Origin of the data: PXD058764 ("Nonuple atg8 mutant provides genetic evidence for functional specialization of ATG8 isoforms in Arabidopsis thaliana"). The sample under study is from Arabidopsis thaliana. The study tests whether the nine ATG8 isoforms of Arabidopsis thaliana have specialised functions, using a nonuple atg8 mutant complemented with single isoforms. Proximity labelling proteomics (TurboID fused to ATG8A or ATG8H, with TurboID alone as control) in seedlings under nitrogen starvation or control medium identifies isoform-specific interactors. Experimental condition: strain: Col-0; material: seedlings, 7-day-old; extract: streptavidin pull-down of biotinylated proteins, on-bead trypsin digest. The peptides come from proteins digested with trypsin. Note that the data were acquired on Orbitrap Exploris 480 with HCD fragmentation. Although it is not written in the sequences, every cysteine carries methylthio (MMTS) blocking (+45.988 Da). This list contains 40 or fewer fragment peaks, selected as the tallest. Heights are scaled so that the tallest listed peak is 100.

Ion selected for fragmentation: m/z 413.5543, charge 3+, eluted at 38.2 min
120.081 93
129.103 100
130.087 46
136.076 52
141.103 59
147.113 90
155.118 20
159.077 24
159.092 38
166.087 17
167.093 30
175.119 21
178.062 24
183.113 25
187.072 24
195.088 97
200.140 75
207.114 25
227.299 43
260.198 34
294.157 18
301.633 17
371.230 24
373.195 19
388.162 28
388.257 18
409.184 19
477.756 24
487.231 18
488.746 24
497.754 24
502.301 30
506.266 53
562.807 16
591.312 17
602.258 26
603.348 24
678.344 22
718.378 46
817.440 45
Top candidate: NLGHVDTNQLK [secure]
Formula: C52H87N17O18; Calculated monoisotopic mass: 1237.6415 Da; Explained intensity: 48%; Cleavages seen: 10 of 10; Measured neutral mass: 1237.641 Da
Assigned peaks:
| m/z | ion |
|---|---|
| 147.113 | y1 |
| 260.198 | y2 |
| 388.257 | y3 |
| 502.301 | y4 |
| 603.348 | y5 |
| 718.378 | y6 |
| 817.440 | y7 |
| 477.756 | y8²⁺ |
| 506.266 | y9²⁺ |
| 562.807 | y10²⁺ |
| 129.103 | y1-H2O |
| 130.087 | y1-NH3 |
| 371.230 | y3-NH3 |
| 497.754 | y9-NH3²⁺ |
| 200.140 | a2 |
| 294.157 | internal GHV |
| 409.184 | internal GHVD |